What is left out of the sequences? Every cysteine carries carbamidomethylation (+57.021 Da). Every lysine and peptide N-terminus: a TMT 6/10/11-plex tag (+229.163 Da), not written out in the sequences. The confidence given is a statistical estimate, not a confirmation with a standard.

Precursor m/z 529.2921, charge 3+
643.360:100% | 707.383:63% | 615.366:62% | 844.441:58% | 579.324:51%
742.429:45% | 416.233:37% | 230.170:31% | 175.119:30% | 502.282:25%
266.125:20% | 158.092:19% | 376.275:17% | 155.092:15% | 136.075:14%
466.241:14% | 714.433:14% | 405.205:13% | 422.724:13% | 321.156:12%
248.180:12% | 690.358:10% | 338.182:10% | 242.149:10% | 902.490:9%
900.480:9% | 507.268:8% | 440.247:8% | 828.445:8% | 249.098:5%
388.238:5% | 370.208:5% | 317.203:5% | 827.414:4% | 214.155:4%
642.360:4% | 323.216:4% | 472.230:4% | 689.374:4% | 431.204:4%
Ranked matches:
#1 GENLVHQIQYR | high
Molecular formula: C67[13C]4H113N20[15N]O20
Precursor error: -1.9 ppm
Explained intensity: 86%
Bonds covered: 8 of 10
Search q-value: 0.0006
Measured neutral mass: 1584.854 Da
Order not shown by the fragments: G1-E2, N3-L4
Fragment annotation: 643.360 = b4 | 707.383 = y5 | 615.366 = a4 | 844.441 = y6 | 579.324 = y4 | 742.429 = b5 | 416.233 = b2 | 230.170 = tag ion | 175.119 = y1 | 502.282 = a3 | 266.125 = HQ internal | 158.092 = y1-NH3 | 136.075 = immonium Y | 466.241 = y3 | 714.433 = a5 | 422.724 = y6 2+ | 321.156 = y2-NH3 | 690.358 = y5-NH3 | 338.182 = y2 | 242.149 = QI internal | 507.268 = HQIQ internal | 440.247 = b6 2+ | 388.238 = a2 | 370.208 = QIQ internal | 827.414 = y6-NH3 | 214.155 = QI-CO internal

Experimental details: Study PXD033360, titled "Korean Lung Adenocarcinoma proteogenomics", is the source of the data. Sample species: Homo sapiens. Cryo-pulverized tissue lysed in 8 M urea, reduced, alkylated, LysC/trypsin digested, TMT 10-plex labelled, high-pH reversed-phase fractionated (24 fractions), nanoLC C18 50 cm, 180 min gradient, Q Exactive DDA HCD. Sample details: material: lung tissue; clinical group: never-smoker lung adenocarcinoma without EGFR or ALK alteration; extract: tryptic peptides, high-pH reversed-phase fraction, global proteome; fraction: 14. The digesting enzyme was trypsin. Instrument: Q Exactive (fragmentation by HCD).